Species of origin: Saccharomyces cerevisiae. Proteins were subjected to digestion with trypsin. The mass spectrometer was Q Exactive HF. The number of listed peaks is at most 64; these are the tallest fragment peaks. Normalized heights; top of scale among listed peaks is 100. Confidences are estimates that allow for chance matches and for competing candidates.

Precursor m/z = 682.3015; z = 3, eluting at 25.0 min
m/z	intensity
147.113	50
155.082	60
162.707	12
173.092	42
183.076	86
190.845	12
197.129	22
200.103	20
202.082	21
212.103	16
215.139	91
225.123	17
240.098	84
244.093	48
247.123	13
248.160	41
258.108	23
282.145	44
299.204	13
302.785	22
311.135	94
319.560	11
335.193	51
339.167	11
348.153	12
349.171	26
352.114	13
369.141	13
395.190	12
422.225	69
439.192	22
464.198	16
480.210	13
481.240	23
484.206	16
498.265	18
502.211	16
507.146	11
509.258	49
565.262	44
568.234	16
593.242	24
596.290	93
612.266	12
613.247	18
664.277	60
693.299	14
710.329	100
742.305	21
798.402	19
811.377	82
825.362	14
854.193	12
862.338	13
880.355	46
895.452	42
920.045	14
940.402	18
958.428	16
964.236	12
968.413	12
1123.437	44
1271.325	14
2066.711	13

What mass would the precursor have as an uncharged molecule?
2043.883 Da, which is the difference m/z − 1.00728 multiplied by 3.

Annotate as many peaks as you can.
ion	m/z
y1 +K	147.11
y2 +T	248.16
y3 +S	335.19
y4 +S	422.23
y5 +S	509.26
y6 +S	596.29
y7 +N	710.33
y8 +T	811.38
y7-NH3	693.30
y11-NH3 2+	593.24
b2-H2O	183.08
b3-H2O	311.14
b4-H2O	439.19
b5-H2O	568.23
b8-H2O	940.40
a2	173.09
internal AQ	200.10
internal NS	202.08
internal QE-H2O	240.10
internal QE	258.11
internal EKED	502.21

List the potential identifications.
#1 EAQQEKEDEFTNSSSSTK: firm

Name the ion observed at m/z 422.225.
m/z 422.225 is labelled y4, which refers to the last 4 residues (SSTK), charge 1+.

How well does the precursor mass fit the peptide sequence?
Using the theoretical m/z of 682.3029, one obtains an error of -2.1 ppm.

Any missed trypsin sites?
The number of missed sites is 1: after K6.